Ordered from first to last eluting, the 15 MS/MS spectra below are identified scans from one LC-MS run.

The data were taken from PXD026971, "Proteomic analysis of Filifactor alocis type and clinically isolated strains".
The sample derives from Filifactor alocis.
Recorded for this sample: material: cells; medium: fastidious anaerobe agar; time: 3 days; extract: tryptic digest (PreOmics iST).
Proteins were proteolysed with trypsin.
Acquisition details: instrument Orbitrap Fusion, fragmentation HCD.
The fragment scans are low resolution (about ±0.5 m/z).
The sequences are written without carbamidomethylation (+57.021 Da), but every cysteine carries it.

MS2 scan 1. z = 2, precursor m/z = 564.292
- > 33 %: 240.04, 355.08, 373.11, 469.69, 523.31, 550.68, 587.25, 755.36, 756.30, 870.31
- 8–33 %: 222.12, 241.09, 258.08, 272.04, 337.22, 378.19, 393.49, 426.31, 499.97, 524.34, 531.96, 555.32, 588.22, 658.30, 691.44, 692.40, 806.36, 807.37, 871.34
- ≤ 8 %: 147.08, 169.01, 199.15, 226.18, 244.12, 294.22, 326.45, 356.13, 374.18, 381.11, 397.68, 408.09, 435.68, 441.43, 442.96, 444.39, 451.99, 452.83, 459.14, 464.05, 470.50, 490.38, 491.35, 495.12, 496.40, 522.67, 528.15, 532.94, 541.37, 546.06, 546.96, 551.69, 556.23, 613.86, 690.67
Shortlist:
#1 EKDPAPPM[+15.9949]VK	0.99
Calculated monoisotopic mass: 1126.5692 Da
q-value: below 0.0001
Observed mass: 1126.569 Da
Order not shown by the fragments: P6-V9
Marked peaks:
147.08 → y_1
240.04 → b_2-18
258.08 → b_2
294.22 → y_5^2+
355.08 → b_3-18
373.11 → b_3
374.18 → b_3 isotope
378.19 → y_7^2+
435.68 → y_8^2+
499.97 → y_9^2+
555.32 → p-18^2+
587.25 → y_5
588.22 → y_5 isotope
658.30 → y_6
755.36 → y_7
756.30 → y_7 isotope
870.31 → y_8
871.34 → y_8 isotope

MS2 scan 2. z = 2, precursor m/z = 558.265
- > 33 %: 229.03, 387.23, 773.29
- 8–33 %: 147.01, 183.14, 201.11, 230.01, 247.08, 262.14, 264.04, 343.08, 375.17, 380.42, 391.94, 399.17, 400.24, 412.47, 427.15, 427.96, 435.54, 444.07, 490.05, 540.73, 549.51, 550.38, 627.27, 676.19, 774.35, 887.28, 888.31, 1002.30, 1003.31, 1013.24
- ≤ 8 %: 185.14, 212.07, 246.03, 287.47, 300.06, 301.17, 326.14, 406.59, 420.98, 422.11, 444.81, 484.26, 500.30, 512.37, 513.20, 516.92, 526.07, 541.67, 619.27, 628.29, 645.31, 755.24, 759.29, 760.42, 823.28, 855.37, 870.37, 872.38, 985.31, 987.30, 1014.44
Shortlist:
#1 LDNPGEDIDK	0.99
Calculated monoisotopic mass: 1114.5142 Da
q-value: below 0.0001
Observed mass: 1114.515 Da
Order not shown by the fragments: none
Marked peaks:
147.01 → y_1
201.11 → a_2
229.03 → b_2
262.14 → y_2
326.14 → b_3-17
343.08 → b_3
375.17 → y_3
387.23 → y_7^2+
422.11 → b_4-18
444.07 → y_8^2+
490.05 → y_4
619.27 → y_5
676.19 → y_6
755.24 → y_7-18
773.29 → y_7
774.35 → y_7 isotope
870.37 → y_8-17
887.28 → y_8
888.31 → y_8 isotope
985.31 → y_9-17
1002.30 → y_9
1003.31 → y_9 isotope

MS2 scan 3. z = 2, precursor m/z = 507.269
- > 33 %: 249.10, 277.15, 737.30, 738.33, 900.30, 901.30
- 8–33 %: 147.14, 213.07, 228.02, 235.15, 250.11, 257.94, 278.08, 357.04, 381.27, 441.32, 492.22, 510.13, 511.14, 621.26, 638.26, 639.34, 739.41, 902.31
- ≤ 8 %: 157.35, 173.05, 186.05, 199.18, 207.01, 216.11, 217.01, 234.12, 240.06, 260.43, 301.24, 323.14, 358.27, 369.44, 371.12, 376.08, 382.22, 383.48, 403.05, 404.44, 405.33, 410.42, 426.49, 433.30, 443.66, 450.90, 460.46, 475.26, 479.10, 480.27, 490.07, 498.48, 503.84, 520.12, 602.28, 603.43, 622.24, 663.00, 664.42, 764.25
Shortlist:
#1 IYVQEFSK	0.99
Calculated monoisotopic mass: 1012.5229 Da
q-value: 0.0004
Observed mass: 1012.523 Da
Order not shown by the fragments: none
Marked peaks:
147.14 → y_1
216.11 → y_2-18
234.12 → y_2
249.10 → a_2
277.15 → b_2
376.08 → b_3
381.27 → y_3
382.22 → y_3 isotope
492.22 → y_4-18
510.13 → y_4
621.26 → y_5-17
622.24 → y_5-17 isotope
638.26 → y_5
737.30 → y_6
900.30 → y_7

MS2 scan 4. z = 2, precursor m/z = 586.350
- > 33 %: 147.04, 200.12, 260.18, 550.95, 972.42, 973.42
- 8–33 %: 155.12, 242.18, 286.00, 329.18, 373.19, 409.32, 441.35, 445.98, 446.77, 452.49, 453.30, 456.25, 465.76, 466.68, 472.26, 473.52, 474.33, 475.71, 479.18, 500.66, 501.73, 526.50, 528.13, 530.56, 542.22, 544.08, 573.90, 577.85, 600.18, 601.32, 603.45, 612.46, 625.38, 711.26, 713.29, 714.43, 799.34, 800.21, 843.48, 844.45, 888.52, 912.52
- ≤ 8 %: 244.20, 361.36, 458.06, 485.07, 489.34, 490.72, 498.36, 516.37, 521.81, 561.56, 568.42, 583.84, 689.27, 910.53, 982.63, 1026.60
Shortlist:
#1 AKEEIEVILK	0.99
Calculated monoisotopic mass: 1170.6860 Da
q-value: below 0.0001
Observed mass: 1170.685 Da
Order not shown by the fragments: none
Marked peaks:
147.04 → y_1
200.12 → b_2
242.18 → y_2-18
260.18 → y_2
329.18 → b_3
373.19 → y_3
458.06 → b_4
472.26 → y_4
550.95 → y_9^2+
601.32 → y_5
714.43 → y_6
799.34 → b_7
843.48 → y_7
844.45 → y_7 isotope
912.52 → b_8
972.42 → y_8
973.42 → y_8 isotope

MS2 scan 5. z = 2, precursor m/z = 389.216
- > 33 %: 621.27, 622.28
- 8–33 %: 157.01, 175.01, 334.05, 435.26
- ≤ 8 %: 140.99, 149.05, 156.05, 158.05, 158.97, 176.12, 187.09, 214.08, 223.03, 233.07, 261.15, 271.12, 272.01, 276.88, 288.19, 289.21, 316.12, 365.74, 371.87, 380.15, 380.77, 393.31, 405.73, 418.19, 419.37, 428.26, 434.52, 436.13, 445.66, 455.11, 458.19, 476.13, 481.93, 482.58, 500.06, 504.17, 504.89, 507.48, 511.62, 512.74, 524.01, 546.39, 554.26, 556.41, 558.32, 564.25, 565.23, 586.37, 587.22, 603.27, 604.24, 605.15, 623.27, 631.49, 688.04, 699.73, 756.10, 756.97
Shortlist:
#1 GVGEFLR	0.99
Calculated monoisotopic mass: 776.4181 Da
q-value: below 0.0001
Observed mass: 776.417 Da
Order not shown by the fragments: G1-V2
Marked peaks:
157.01 → b_2
175.01 → y_1
214.08 → b_3
271.12 → y_2-17
288.19 → y_2
380.15 → p-18^2+
418.19 → y_3-17
435.26 → y_3
436.13 → y_3 isotope
564.25 → y_4
604.24 → y_5-17
605.15 → y_5-17 isotope
621.27 → y_5
622.28 → y_5 isotope

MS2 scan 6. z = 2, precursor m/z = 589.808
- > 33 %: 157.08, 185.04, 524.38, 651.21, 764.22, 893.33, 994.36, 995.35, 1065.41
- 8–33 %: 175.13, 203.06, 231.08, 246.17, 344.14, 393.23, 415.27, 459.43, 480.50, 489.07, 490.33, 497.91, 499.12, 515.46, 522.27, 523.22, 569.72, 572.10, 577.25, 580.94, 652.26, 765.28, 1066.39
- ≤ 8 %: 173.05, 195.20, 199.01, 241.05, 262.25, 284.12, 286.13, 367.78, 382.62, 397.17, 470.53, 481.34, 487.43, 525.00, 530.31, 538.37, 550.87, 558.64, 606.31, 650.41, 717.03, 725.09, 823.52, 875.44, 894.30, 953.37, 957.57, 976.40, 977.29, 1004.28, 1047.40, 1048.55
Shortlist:
#1 IATEIEEFAR	0.99
Calculated monoisotopic mass: 1177.5979 Da
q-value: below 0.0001
Observed mass: 1177.601 Da
Order not shown by the fragments: none
Marked peaks:
157.08 → a_2
175.13 → y_1
185.04 → b_2
246.17 → y_2
286.13 → b_3
382.62 → y_6^2+
393.23 → y_3
397.17 → b_4-18
415.27 → b_4
497.91 → y_8^2+
522.27 → y_4
523.22 → y_4 isotope
524.38 → y_9-18^2+
580.94 → p-18^2+
651.21 → y_5
652.26 → y_5 isotope
764.22 → y_6
765.28 → y_6 isotope
875.44 → y_7-18
893.33 → y_7
894.30 → y_7 isotope
977.29 → y_8-17
994.36 → y_8
995.35 → y_8 isotope
1004.28 → b_9
1047.40 → y_9-18
1065.41 → y_9
1066.39 → y_9 isotope

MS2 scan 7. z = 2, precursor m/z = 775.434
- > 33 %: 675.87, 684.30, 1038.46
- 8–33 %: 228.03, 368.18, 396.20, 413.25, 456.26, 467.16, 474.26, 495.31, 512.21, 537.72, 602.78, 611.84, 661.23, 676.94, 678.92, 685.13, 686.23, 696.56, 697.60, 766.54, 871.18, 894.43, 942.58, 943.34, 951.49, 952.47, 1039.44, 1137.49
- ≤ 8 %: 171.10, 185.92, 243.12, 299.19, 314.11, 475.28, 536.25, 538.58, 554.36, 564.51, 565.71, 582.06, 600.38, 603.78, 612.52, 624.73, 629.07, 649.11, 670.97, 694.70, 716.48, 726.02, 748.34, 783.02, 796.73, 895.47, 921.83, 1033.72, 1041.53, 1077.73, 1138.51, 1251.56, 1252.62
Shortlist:
#1 VAGANVSGPIPLPTEK	0.99
Calculated monoisotopic mass: 1548.8512 Da
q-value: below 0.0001
Observed mass: 1548.853 Da
Order not shown by the fragments: P9-I10, P11-L12, P13-K16
Marked peaks:
171.10 → b_2
228.03 → b_3
299.19 → b_4
396.20 → b_5-17
413.25 → b_5
456.26 → y_4-18
467.16 → y_9-18^2+
474.26 → y_4
475.28 → y_4 isotope
495.31 → b_6-17
512.21 → b_6
684.30 → y_6
685.13 → y_6 isotope
726.02 → y_15^2+
766.54 → p-18^2+
894.43 → y_8
895.47 → y_8 isotope
951.49 → y_9
1038.46 → y_10
1039.44 → y_10 isotope
1137.49 → y_11
1138.51 → y_11 isotope
1251.56 → y_12
1252.62 → y_12 isotope

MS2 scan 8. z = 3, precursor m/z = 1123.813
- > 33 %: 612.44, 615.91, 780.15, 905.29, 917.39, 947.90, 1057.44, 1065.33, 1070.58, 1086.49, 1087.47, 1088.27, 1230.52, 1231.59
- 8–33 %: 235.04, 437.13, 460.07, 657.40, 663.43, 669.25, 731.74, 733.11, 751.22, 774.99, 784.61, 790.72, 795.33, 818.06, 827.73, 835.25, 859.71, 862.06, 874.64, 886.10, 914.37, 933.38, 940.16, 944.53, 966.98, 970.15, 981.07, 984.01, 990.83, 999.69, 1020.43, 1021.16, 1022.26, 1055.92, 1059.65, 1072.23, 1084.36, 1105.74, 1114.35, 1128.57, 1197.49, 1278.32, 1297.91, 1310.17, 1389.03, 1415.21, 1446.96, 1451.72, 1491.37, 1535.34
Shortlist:
#1 GVSM[+15.9949]SDGTTDFQETAGDYNM[+15.9949]PIDDSKVEEAK	0.90
Calculated monoisotopic mass: 3368.4184 Da
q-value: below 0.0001
Observed mass: 3368.417 Da
Order not shown by the fragments: G1-T8, T9-F11, Q12-E13, T14-A15, G16-D17, Y18-M20, P21-I22, D24-K31
Marked peaks:
460.07 → b_5-18
615.91 → y_11^2+
733.11 → b_8-18
751.22 → b_8
827.73 → y_14^2+
905.29 → y_8
914.37 → y_16^2+
990.83 → y_18-18^2+
999.69 → y_18^2+
1020.43 → y_9
1070.58 → b_20^2+
1114.35 → b_11
1128.57 → y_20^2+
1230.52 → y_11
1231.59 → y_11 isotope
1310.17 → y_23^2+
1389.03 → y_25^2+ or b_26-18^2+

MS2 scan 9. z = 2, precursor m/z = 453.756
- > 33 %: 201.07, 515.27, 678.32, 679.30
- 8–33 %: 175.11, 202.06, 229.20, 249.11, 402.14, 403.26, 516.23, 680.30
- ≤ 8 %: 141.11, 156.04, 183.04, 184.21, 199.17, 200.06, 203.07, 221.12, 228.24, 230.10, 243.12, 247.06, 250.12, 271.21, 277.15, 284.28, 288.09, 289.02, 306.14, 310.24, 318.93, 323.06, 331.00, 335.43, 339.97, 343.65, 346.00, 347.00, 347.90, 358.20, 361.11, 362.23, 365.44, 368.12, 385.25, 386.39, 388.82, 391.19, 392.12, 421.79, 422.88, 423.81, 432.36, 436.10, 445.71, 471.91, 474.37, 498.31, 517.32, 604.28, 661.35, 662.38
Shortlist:
#1 DLYLNIR	0.99
Calculated monoisotopic mass: 905.4971 Da
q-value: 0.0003
Observed mass: 905.497 Da
Order not shown by the fragments: D1-L2
Marked peaks:
175.11 → y_1
201.07 → a_2
229.20 → b_2
288.09 → y_2
402.14 → y_3
403.26 → y_3 isotope
515.27 → y_4
516.23 → y_4 isotope
661.35 → y_5-17
678.32 → y_5
679.30 → y_5 isotope

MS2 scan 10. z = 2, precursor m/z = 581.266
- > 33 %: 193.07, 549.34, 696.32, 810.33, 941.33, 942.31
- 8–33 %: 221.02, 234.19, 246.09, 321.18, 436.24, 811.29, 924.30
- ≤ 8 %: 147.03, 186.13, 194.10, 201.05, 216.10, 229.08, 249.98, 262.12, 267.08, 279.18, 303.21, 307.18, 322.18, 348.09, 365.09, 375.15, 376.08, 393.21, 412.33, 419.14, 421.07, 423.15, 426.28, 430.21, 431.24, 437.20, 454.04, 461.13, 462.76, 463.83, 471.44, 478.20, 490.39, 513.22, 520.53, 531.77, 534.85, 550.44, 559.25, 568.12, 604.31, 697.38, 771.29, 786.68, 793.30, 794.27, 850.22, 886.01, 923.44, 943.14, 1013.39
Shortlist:
#1 GYMNFLDSSK	0.99
Calculated monoisotopic mass: 1160.5172 Da
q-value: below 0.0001
Observed mass: 1160.517 Da
Order not shown by the fragments: G1-Y2
Marked peaks:
147.03 → y_1
193.07 → a_2
216.10 → y_2-18
221.02 → b_2
234.19 → y_2
303.21 → y_3-18
321.18 → y_3
419.14 → y_4-17
436.24 → y_4
437.20 → y_4 isotope
549.34 → y_5
550.44 → y_5 isotope
696.32 → y_6
697.38 → y_6 isotope
810.33 → y_7
811.29 → y_7 isotope
923.44 → y_8-18
924.30 → y_8-17
941.33 → y_8
942.31 → y_8 isotope

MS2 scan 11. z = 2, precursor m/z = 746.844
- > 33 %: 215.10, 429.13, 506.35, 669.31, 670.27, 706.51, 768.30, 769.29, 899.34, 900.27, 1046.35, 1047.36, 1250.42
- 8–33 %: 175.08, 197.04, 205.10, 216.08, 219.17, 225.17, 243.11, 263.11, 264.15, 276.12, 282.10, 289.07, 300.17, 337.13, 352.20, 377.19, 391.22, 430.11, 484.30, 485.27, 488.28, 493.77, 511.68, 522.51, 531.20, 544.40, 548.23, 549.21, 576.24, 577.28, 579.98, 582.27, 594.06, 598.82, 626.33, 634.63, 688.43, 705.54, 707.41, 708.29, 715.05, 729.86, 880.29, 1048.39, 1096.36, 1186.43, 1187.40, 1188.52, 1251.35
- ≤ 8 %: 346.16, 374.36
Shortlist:
#1 EIGM[+15.9949]FMVYETTR	0.99
Calculated monoisotopic mass: 1491.6738 Da
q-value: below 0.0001
Observed mass: 1491.673 Da
Order not shown by the fragments: E1-I2
Marked peaks:
175.08 → y_1
215.10 → a_2
225.17 → b_2-18
243.11 → b_2
276.12 → y_2
282.10 → b_3-18
300.17 → b_3
377.19 → y_3
429.13 → b_4-18
430.11 → b_4-18 isotope
506.35 → y_4
576.24 → b_5-18
594.06 → b_5
669.31 → y_5
670.27 → y_5 isotope
768.30 → y_6
769.29 → y_6 isotope
899.34 → y_7
900.27 → y_7 isotope
1046.35 → y_8
1047.36 → y_8 isotope
1250.42 → y_10
1251.35 → y_10 isotope

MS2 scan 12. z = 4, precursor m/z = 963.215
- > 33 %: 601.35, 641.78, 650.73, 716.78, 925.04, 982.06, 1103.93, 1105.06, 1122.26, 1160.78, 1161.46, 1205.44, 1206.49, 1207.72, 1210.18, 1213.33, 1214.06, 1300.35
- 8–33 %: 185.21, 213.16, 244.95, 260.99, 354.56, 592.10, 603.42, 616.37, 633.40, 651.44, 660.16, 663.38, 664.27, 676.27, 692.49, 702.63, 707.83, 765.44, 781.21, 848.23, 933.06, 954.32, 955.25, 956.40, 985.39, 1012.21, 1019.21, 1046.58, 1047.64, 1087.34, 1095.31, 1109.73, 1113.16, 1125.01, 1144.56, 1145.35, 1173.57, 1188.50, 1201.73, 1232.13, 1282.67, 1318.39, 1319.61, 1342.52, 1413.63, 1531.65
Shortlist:
#1 VLGSSFTHEADSSIVLDENSGEEKLPQDYIDNVNK	0.90
Calculated monoisotopic mass: 3848.8228 Da
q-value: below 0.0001
Observed mass: 3848.831 Da
Order not shown by the fragments: V1-L2, G3-F6, H8-D11, S13-I14, S20-L25, P26-V33, N34-K35
Marked peaks:
185.21 → a_2
213.16 → b_2
260.99 → y_2
603.42 → y_10^2+
616.37 → b_12^2+
660.16 → b_13^2+ or y_11^2+
692.49 → b_7
716.78 → b_14^2+
925.04 → y_16^2+
982.06 → y_17^2+
1046.58 → y_18^2+
1087.34 → y_29^3+
1103.93 → y_19^2+
1144.56 → b_11
1160.78 → y_20^2+
1188.50 → y_10-17 or y_32-18^3+
1205.44 → y_10
1210.18 → y_21^2+
1213.33 → y_33^3+
1318.39 → b_13 or y_11
1413.63 → b_14-18

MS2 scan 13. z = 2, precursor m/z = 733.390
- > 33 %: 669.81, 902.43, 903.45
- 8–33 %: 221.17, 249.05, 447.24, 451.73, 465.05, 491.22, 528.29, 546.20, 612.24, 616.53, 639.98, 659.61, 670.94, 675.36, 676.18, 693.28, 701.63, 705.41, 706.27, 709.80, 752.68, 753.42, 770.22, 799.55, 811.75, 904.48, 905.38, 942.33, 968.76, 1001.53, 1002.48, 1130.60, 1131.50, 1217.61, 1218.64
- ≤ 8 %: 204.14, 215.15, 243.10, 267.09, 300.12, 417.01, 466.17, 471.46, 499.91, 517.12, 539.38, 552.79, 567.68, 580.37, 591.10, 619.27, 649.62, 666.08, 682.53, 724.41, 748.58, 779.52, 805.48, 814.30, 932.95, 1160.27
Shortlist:
#1 M[+15.9949]TSEVPIIFVSAR	0.99
Calculated monoisotopic mass: 1464.7647 Da
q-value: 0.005
Observed mass: 1464.765 Da
Order not shown by the fragments: M1-T2, I7-R13
Marked peaks:
221.17 → a_2
249.05 → b_2
451.73 → y_8^2+
465.05 → b_4
466.17 → b_4 isotope
546.20 → b_5-18
675.36 → y_6-17
724.41 → p-18^2+
805.48 → y_7
902.43 → y_8
1001.53 → y_9
1130.60 → y_10
1217.61 → y_11
1218.64 → y_11 isotope

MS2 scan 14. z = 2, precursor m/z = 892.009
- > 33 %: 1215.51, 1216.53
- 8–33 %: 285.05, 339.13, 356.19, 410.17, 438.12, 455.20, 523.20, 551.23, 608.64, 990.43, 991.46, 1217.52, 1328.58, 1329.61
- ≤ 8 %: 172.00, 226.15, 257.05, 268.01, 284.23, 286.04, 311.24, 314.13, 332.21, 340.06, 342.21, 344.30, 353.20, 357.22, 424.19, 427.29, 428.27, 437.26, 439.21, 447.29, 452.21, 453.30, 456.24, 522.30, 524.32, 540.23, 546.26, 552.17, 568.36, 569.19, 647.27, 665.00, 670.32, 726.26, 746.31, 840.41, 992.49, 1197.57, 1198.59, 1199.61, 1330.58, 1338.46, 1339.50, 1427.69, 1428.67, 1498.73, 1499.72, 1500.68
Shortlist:
#1 NGIAVLPQPFVTVAQTK	0.99
Calculated monoisotopic mass: 1782.0040 Da
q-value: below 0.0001
Observed mass: 1782.003 Da
Order not shown by the fragments: N1-G2, P7-Q8, P9-F10, V11-T12, V13-K17
Marked peaks:
172.00 → b_2
257.05 → a_3
268.01 → b_3-17
285.05 → b_3
339.13 → b_4-17
356.19 → b_4
357.22 → b_4 isotope
427.29 → a_5
437.26 → b_5-18
438.12 → b_5-17
439.21 → b_5-17 isotope
455.20 → b_5
456.24 → b_5 isotope
540.23 → a_6
546.26 → y_5
551.23 → b_6-17
552.17 → b_6-17 isotope
568.36 → b_6
608.64 → y_11^2+
746.31 → y_7
990.43 → y_9
991.46 → y_9 isotope
1197.57 → y_11-18
1215.51 → y_11
1216.53 → y_11 isotope
1328.58 → y_12
1329.61 → y_12 isotope
1427.69 → y_13
1428.67 → y_13 isotope
1498.73 → y_14
1499.72 → y_14 isotope

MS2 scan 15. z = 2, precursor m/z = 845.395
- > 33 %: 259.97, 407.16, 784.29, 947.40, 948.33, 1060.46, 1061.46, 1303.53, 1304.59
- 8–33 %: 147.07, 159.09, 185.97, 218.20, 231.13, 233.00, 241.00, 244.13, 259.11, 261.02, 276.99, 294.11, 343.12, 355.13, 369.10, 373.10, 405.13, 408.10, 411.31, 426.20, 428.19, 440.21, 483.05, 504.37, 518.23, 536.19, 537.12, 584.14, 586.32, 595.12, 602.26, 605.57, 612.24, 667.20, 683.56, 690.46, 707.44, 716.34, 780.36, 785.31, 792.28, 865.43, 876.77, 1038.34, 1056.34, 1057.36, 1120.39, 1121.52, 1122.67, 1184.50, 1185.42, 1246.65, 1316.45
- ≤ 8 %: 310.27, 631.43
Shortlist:
#1 EEQGWIYTFEPYK	0.99
Calculated monoisotopic mass: 1688.7722 Da
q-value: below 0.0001
Observed mass: 1688.775 Da
Order not shown by the fragments: T8-F9
Marked peaks:
147.07 → y_1
159.09 → immonium W
231.13 → a_2
241.00 → b_2-18
259.11 → b_2
310.27 → y_2
369.10 → b_3-18
407.16 → y_3
408.10 → y_3 isotope
426.20 → b_4-18
518.23 → y_4-18
536.19 → y_4
537.12 → y_4 isotope
602.26 → a_5
612.24 → b_5-18
716.34 → y_11^2+
784.29 → y_6
785.31 → y_6 isotope
947.40 → y_7
948.33 → y_7 isotope
1060.46 → y_8
1061.46 → y_8 isotope
1246.65 → y_9
1303.53 → y_10